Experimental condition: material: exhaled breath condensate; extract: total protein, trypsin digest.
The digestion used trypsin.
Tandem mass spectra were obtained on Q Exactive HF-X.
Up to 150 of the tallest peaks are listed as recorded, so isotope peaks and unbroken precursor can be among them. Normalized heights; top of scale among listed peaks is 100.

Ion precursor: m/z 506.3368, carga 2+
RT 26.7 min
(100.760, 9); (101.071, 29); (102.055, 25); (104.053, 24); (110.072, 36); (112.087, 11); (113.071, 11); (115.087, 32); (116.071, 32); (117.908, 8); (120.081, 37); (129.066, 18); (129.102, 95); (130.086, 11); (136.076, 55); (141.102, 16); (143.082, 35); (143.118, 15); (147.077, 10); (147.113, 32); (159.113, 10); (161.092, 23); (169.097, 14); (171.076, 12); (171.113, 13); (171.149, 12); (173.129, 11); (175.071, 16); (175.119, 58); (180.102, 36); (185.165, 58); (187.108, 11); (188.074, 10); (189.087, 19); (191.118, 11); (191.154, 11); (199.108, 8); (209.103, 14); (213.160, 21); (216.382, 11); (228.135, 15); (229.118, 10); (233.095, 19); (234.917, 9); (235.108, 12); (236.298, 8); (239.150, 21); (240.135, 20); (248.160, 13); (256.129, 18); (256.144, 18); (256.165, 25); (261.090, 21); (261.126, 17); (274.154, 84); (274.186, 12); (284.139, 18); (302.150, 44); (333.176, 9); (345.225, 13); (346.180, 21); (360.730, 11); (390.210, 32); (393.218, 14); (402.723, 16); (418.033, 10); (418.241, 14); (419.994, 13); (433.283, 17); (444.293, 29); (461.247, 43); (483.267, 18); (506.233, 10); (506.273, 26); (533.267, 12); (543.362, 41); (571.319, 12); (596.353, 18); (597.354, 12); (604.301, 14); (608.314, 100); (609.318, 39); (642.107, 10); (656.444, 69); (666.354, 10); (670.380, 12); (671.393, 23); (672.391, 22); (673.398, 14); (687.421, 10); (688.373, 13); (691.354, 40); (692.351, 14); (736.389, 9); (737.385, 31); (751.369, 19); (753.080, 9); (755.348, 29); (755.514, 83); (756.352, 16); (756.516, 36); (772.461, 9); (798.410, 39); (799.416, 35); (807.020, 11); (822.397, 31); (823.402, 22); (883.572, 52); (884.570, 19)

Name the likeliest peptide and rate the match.
  KQVLVVIGR | 99%

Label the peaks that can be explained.
- immonium Q, 101.071
- immonium R-17, 112.087
- y1, 175.119
- b2-18, 239.150
- b2-17, 240.135
- y3, 345.225
- y4, 444.293
- y5, 543.362
- y6, 656.444
- y7, 755.514
- y7 13C, 756.516
- y8, 883.572
- y8 13C, 884.570
Probable co-eluting peptide: MEFADGSVR [z=2] - b2 261.090, y2 274.186, y4 418.241, y5 533.267, y6 604.301, y7 751.369